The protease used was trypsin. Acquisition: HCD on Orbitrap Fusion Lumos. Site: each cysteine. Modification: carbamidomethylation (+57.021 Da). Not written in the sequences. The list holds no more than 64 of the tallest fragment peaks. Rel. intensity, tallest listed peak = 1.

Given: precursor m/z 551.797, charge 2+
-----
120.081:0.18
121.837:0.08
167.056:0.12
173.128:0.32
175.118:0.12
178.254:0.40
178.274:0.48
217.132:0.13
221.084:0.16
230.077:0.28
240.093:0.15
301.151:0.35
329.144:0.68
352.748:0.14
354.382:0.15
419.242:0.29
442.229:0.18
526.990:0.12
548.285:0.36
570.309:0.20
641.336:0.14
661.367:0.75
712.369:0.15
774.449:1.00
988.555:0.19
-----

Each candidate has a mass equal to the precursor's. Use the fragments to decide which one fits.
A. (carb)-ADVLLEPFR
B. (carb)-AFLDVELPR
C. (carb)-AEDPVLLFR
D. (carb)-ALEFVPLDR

A
The b and y ion matches total 9 for A, 2 for B, 2 for C and 2 for D.

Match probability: 85%
Matched peaks: {"120.081": "Imm-F", "175.118": "y1", "230.077": "b2", "301.151": "a3", "329.144": "b3", "419.242": "y3", "442.229": "b4", "548.285": "y4", "661.367": "y5", "774.449": "y6", "988.555": "y8"}